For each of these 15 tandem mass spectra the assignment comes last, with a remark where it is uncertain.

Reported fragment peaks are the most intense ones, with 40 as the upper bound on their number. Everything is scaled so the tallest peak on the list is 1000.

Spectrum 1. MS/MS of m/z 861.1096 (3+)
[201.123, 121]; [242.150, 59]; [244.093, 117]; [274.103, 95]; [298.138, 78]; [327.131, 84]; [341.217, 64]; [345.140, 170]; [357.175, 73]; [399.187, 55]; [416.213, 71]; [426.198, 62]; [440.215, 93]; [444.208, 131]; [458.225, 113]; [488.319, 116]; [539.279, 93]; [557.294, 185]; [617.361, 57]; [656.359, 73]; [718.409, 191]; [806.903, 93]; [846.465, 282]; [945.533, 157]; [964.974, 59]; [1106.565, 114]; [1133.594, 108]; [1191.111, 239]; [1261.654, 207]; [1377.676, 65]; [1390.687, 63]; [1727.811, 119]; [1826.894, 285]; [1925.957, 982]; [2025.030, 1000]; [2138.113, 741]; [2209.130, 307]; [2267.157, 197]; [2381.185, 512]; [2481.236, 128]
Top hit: VTDGALVVVDTVEGVC(+57.02)VQTETVLR with a sodium ion in place of a proton (+21.982 Da) (unlocalised)
Certainty: 0.90
Annotated peaks: 201.12 is b2; 242.15 is GAL internal; 244.09 is DGA internal; 274.10 is TDG internal; 298.14 is b3-H2O; 341.22 is GALV internal; 345.14 is TDGA internal; 357.18 is DGAL internal; 416.21 is a5; 426.20 is b5-H2O; 444.21 is b5; 458.23 is VQTE internal; 488.32 is y4; 539.28 is b6-H2O; 557.29 is b6; 617.36 is y5; 656.36 is b7; 718.41 is y6; 846.47 is y7; 945.53 is y8; 1133.59 is y21²⁺; 1191.11 is y22²⁺; 1261.65 is y11; 1377.68 is b14; 1390.69 is y12; 1727.81 is y15; 1826.89 is y16; 1925.96 is y17; 2025.03 is y18; 2138.11 is y19; 2209.13 is y20; 2381.19 is y22

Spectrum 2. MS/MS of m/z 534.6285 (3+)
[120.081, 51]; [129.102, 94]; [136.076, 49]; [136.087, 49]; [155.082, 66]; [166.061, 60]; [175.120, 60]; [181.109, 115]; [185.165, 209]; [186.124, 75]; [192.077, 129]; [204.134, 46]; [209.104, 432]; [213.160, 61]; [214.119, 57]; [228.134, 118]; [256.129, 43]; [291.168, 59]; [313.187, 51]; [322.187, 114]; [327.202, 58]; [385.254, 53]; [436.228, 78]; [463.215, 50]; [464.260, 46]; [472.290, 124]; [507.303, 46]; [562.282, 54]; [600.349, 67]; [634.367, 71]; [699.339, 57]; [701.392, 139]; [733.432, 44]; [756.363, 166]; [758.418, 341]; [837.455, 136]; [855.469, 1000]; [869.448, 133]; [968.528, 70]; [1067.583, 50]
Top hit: AHINVVVIGHVD(+57.02)SGK
Certainty: 0.85
Other possibilities: anything else (0.15)
Molecular formula: C70H116N22O21 | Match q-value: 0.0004
Annotated peaks: 129.10 is y1-H2O; 181.11 is a2; 186.12 is y2-H2O; 204.13 is y2; 209.10 is b2; 291.17 is y3; 313.19 is NVV internal; 322.19 is b3; 327.20 is INV internal; 436.23 is b4; 463.22 is y4; 464.26 is HINV internal; 562.28 is y5; 634.37 is b6; 699.34 is y6; 733.43 is b7; 756.36 is y7; 869.45 is y8; 1067.58 is y10

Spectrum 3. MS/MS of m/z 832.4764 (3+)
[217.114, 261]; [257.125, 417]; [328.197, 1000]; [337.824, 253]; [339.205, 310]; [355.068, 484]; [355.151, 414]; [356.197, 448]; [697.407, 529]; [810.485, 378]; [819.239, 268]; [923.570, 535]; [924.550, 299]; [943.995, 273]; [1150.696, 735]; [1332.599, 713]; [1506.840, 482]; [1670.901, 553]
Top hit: GVAGAGVLSIYDQLQVLLFGKAFK as its M+1 isotope
Certainty: 0.90
Molecular formula: C118H188N28O31 | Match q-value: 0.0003
Annotated peaks: 257.13 is AGAG internal; 328.20 is a5; 356.20 is b5; 697.41 is y6; 810.49 is y7; 923.57 is y8; 1150.70 is y10; 1506.84 is y13

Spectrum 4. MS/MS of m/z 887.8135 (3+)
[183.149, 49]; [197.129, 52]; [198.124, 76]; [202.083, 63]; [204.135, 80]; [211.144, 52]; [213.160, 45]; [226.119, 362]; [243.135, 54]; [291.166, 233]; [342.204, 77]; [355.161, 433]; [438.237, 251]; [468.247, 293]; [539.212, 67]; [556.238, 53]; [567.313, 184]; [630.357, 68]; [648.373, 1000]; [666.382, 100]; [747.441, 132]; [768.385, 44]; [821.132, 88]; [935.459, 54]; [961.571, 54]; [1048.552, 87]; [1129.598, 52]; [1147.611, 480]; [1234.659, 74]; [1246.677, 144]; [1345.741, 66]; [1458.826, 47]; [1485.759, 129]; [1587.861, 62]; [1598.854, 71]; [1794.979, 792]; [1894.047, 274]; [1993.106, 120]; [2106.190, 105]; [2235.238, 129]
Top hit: no confident match

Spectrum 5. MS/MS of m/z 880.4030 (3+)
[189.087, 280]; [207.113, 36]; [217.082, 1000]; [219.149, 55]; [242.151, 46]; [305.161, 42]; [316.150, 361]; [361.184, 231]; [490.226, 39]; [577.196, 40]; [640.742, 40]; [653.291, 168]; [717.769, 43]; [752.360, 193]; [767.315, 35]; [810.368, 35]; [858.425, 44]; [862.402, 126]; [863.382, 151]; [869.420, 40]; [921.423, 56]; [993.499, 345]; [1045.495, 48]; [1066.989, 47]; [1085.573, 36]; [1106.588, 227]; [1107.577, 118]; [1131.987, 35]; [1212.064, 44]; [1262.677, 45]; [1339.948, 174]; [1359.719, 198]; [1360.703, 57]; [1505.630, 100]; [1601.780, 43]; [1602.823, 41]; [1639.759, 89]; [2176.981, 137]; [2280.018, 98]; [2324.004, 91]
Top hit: SEVFSTFSDNQPGVLIQVYEGER and a calcium ion in place of two protons (+37.947 Da), position not fixed by the fragments
Certainty: 0.90
Annotated peaks: 189.09 is a2; 217.08 is b2; 242.15 is IQ internal; 316.15 is b3; 361.18 is y3; 490.23 is y4; 653.29 is y5; 752.36 is y6; 862.40 is y7-H2O; 863.38 is y7-NH3; 921.42 is y16²⁺; 993.50 is y8; 1106.59 is y9; 1212.06 is y21²⁺; 1262.68 is y11; 1359.72 is y12; 2176.98 is y19

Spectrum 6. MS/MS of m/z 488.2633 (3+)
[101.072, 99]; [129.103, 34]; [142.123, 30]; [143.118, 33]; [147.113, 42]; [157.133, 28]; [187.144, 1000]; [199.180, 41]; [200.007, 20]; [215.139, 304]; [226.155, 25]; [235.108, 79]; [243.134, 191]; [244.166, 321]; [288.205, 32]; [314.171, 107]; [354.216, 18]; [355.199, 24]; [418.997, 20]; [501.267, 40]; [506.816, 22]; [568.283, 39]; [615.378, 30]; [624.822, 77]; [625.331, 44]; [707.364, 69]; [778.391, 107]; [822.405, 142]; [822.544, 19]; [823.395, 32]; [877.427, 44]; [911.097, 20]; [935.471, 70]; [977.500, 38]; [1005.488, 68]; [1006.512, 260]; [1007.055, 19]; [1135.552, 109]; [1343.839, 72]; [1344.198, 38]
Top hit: TLLEAIDAIEQPK and a sodium ion in place of a proton (+21.982 Da), position not fixed by the fragments
Certainty: 0.90
Annotated peaks: 101.07 is Imm-Q; 129.10 is y1-H2O; 147.11 is y1; 187.14 is a2; 215.14 is b2; 226.16 is y2-H2O; 243.13 is LE internal; 244.17 is y2; 314.17 is LEA internal; 354.22 is y3-H2O; 355.20 is y3-NH3; 501.27 is y4; 568.28 is y10²⁺; 624.82 is y11²⁺; 778.39 is b7; 822.41 is y7; 935.47 is y8; 1006.51 is y9; 1135.55 is y10

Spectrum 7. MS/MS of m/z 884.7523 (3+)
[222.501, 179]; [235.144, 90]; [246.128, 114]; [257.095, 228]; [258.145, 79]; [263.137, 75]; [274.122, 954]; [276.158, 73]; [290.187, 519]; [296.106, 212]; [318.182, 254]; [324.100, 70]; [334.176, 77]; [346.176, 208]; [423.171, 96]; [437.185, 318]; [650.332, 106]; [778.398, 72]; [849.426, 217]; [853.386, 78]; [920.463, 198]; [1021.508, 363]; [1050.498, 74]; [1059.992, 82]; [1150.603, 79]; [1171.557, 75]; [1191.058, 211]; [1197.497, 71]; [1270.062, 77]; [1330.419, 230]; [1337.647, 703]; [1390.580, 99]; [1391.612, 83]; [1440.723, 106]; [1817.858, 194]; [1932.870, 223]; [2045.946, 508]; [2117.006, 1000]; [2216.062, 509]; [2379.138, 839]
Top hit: LC(+57.02)YVALDFEQEIQTAAQSSSLEK with a sodium ion in place of a proton (+21.982 Da); the site is not settled
Certainty: 0.90
Annotated peaks: 235.14 is YV-CO internal; 246.13 is a2; 258.15 is y2-H2O; 263.14 is YV internal; 274.12 is b2; 276.16 is y2; 296.11 is C(+57.02)Y-CO internal; 324.10 is C(+57.02)Y internal; 334.18 is YVA internal; 423.17 is C(+57.02)YV internal; 437.19 is b3; 650.33 is y6; 778.40 is y7; 849.43 is y8; 920.46 is y9; 1021.51 is y10; 1050.50 is y19-NH3²⁺; 1270.06 is y22²⁺; 1390.58 is b11; 1817.86 is y16; 1932.87 is y17; 2045.95 is y18; 2117.01 is y19; 2216.06 is y20; 2379.14 is y21

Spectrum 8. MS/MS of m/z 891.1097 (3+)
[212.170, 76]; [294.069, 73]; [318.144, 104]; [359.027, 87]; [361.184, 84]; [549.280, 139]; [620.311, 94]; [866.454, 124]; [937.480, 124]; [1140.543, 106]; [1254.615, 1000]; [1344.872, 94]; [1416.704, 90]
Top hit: DLM(+15.99)GTAKPYFIYPGYAFVAYPNR as its M+1 isotope
Certainty: 0.90
Molecular formula: C128H180N28O33S | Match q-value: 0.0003
Annotated peaks: 318.14 is YPG internal; 549.28 is y4; 620.31 is y5; 866.45 is y7; 937.48 is y8; 1140.54 is b10; 1254.62 is y11; 1416.70 is b12

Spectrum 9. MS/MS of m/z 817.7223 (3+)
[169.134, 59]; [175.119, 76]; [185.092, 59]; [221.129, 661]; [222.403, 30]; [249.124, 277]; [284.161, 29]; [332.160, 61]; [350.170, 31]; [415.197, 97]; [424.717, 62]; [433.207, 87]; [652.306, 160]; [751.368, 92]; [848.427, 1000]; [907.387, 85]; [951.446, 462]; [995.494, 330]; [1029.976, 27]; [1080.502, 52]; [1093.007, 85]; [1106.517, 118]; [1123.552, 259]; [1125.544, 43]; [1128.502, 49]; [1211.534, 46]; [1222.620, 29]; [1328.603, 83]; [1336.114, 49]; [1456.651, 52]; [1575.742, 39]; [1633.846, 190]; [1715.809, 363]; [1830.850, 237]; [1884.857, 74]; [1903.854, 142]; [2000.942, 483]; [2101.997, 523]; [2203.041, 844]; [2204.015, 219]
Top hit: TFTTVADNQQTVQFPVYQGER, carrying a sodium ion in place of a proton (+21.982 Da) at an undetermined site
Certainty: 0.90
Annotated peaks: 175.12 is y1; 221.13 is a2; 249.12 is b2; 332.16 is b3-H2O; 350.17 is b3; 424.72 is y7²⁺; 433.21 is b4-H2O; 652.31 is y5; 751.37 is y6; 848.43 is y7; 951.45 is y16²⁺; 995.49 is y8; 1093.01 is y19-H2O²⁺; 1106.52 is y9-NH3; 1123.55 is y9; 1128.50 is b10; 1211.53 is b11-H2O; 1222.62 is y10; 1328.60 is b12; 1830.85 is y15; 1884.86 is y16-NH3; 2000.94 is y17; 2102.00 is y18; 2203.04 is y19

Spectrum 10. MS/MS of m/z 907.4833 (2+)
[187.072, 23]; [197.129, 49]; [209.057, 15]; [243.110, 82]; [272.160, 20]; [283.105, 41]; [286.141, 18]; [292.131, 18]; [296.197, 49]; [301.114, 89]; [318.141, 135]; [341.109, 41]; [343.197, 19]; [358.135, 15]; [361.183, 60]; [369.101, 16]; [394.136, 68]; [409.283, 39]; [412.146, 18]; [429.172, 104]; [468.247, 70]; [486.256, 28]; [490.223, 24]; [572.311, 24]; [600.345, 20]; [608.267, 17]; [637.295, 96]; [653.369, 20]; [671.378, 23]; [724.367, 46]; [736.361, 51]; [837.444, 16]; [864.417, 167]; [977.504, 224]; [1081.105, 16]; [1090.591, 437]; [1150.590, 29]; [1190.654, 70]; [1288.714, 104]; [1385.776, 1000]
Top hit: ADNQPVVLIQVFEGER
Certainty: 0.90
Molecular formula: C80H128N22O26 | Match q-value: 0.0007 | Peptide ends: one end was not made by the enzyme
Annotated peaks: 187.07 is b2; 197.13 is PV internal; 243.11 is NQ internal; 283.11 is b3-H2O; 296.20 is PVV internal; 301.11 is b3; 358.14 is DNQ internal; 361.18 is y3; 409.28 is PVVL internal; 412.15 is b4-NH3; 429.17 is b4; 490.22 is y4; 608.27 is b6-NH3; 637.30 is y5; 724.37 is b7; 736.36 is y6; 837.44 is b8; 864.42 is y7; 977.50 is y8; 1090.59 is y9; 1288.71 is y11; 1385.78 is y12

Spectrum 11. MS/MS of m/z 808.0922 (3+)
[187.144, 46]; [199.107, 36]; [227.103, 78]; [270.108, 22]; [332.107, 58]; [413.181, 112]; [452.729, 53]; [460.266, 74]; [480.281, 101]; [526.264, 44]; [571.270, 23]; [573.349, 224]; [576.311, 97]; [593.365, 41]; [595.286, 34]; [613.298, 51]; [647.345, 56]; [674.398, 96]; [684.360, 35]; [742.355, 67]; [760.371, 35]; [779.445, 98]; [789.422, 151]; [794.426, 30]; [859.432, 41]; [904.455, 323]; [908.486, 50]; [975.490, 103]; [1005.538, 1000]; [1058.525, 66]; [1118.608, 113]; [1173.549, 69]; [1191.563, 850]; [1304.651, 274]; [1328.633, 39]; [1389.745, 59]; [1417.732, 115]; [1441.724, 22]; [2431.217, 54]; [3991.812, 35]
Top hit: (+57.02)-RVFITDDATDLIPEWLSFVK
Certainty: 0.65
Other possibilities: anything else (0.35)
Annotated peaks: 199.11 is PE-CO internal; 227.10 is PE internal; 332.11 is TDD internal; 413.18 is PEW internal; 452.73 is b7²⁺; 460.27 is b3; 480.28 is y4; 526.26 is IPEW internal; 573.35 is b4; 593.37 is y5; 613.30 is PEWLS internal; 674.40 is b5; 779.45 is y6; 789.42 is b6; 904.46 is b7; 908.49 is y7; 975.49 is b8; 1005.54 is y8; 1058.53 is b9-H2O; 1173.55 is b10-H2O; 1191.56 is b10; 1304.65 is b11; 1417.73 is b12

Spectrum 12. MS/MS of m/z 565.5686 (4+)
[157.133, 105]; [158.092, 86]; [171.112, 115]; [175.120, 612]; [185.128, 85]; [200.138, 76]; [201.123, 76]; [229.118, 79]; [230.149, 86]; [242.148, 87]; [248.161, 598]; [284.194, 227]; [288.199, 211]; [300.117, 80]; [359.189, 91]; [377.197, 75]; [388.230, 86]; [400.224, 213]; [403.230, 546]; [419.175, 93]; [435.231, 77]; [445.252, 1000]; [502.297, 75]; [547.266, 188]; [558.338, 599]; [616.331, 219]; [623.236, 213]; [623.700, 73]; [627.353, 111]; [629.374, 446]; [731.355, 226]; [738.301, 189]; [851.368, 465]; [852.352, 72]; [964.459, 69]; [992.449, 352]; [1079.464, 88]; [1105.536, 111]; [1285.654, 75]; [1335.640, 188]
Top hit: VAILQPTLHPTSEELAIGNVR as its M+1 isotope
Certainty: 0.90
Molecular formula: C100H168N28O31 | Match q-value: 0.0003
Annotated peaks: 158.09 is y1-NH3; 171.11 is b2; 175.12 is y1; 242.15 is AIG internal; 284.19 is b3; 388.23 is y3; 445.25 is y4; 558.34 is y5; 629.37 is y6; 1285.65 is y12

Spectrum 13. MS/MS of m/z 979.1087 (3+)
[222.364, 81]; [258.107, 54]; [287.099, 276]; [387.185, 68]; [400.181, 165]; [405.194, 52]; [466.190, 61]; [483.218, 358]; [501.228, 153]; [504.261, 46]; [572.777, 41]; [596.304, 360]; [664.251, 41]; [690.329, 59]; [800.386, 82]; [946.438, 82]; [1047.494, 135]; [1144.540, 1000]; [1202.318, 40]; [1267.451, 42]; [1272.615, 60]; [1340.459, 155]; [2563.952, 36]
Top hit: (+57.02)-DNLTLWTSSDSGEAEGAPTGQADAVEEK
Certainty: 0.40
Other possibilities: anything else (0.60)
Annotated peaks: 258.11 is GEA internal; 287.10 is b2; 387.19 is y3-H2O; 400.18 is b3; 405.19 is y3; 483.22 is b4-H2O; 501.23 is b4; 504.26 is y4; 572.78 is y11²⁺; 596.30 is b5-H2O; 690.33 is y6; 800.39 is b6; 946.44 is y9; 1047.49 is y10; 1144.54 is y11; 1272.62 is y13

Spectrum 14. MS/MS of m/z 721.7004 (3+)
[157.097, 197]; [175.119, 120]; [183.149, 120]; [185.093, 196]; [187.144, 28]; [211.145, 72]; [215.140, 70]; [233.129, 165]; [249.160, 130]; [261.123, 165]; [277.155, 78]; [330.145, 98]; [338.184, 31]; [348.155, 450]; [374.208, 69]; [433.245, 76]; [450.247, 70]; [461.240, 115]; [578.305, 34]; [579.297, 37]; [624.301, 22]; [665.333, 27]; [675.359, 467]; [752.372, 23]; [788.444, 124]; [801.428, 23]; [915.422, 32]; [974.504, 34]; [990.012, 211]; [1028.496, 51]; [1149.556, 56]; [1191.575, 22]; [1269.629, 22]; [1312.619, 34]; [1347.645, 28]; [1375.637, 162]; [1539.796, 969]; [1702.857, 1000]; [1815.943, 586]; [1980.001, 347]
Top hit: SPYIYPLYGLGELPQGFAR, carrying a sodium ion in place of a proton (+21.982 Da) at an undetermined site
Certainty: 0.90
Annotated peaks: 157.10 is a2; 175.12 is y1; 183.15 is PL-CO internal; 185.09 is b2; 211.15 is PL internal; 233.13 is PY-CO internal; 249.16 is YI-CO internal; 261.12 is PY internal; 277.16 is YI internal; 330.15 is b3-H2O; 338.18 is y6²⁺; 348.16 is b3; 374.21 is PYI internal; 433.25 is a4; 450.25 is y4; 461.24 is b4; 578.31 is y5; 624.30 is b5; 665.33 is y12²⁺; 675.36 is y6; 788.44 is y7; 990.01 is y17²⁺; 1539.80 is y14; 1702.86 is y15; 1815.94 is y16

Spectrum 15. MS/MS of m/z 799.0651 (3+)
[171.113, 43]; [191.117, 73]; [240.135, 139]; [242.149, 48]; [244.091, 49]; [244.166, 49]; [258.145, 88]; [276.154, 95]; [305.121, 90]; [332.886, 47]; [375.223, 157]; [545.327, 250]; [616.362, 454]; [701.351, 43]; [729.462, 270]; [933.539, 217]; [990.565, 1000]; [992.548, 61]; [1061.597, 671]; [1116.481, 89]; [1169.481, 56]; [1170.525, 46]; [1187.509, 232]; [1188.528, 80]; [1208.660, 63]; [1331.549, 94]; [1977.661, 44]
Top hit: EKINDTN(+0.98)GAGDAFAGGFLAGLVEK
Certainty: 0.85
Other possibilities: EKIN(+0.98)DTNGAGDAFAGGFLAGLVEK (0.05)
Molecular formula: C105H163N27O37
Annotated peaks, assuming the first: 171.11 is GL internal; 240.14 is b2-H2O; 242.15 is LAG internal; 244.09 is N(+0.98)GA internal; 258.15 is b2; 276.15 is y2; 375.22 is y3; 545.33 is y5; 616.36 is y6; 701.35 is b6; 933.54 is y9; 990.57 is y10; 1061.60 is y11; 1116.48 is b11; 1187.51 is b12; 1208.66 is y12

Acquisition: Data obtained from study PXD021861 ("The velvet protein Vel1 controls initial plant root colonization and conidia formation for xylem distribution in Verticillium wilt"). The specimen is from Verticillium dahliae JR2. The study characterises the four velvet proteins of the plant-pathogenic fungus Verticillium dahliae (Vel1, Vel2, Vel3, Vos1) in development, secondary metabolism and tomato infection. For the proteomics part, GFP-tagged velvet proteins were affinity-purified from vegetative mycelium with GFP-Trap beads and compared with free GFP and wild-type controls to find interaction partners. Proteolysis: trypsin. Instrument used: Q Exactive HF. Fragments with a clear isotope pattern were recalculated as singly charged ions.